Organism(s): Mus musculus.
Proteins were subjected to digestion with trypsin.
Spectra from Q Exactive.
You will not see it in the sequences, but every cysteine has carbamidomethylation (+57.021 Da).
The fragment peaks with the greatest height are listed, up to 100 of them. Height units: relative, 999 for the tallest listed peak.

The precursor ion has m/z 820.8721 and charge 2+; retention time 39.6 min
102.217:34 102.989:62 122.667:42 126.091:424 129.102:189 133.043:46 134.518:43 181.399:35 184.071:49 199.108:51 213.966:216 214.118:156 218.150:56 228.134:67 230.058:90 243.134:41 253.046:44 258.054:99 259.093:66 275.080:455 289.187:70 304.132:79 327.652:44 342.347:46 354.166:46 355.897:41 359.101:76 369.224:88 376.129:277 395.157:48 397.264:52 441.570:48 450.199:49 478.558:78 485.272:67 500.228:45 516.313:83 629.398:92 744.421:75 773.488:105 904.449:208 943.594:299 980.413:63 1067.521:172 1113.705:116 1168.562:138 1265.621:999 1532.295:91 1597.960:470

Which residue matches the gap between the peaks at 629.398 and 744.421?
The observed gap, 115.023, agrees with the residue mass of aspartate (D), 115.027.

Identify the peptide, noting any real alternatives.
CNTPTYCDLGK(ac)AAK (high)

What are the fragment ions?
218.15 (y2 +AK) | 289.19 (y3 +A) | 516.31 (y5 +GK(ac)) | 629.40 (y6 +L) | 744.42 (y7 +D) | 904.45 (y8 +C) | 1067.52 (y9 +Y) | 1168.56 (y10 +T) | 1265.62 (y11 +P) | 275.08 (b2 +CN) | 376.13 (b3 +T) | 129.10 (y1-H2O) | 258.05 (b2-NH3) | 359.10 (b3-NH3) | 133.04 (a1) | 199.11 (internal TP) | 228.13 (internal GK(ac)) | 126.09 (Imm-K(ac)-NH3)

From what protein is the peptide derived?
Non-selective voltage-gated ion channel VDAC3 (Vdac3, Q60931), residues 2 to 15.

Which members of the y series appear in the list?
y2, y3, y5, y6, y7, y8, y9, y10 and y11.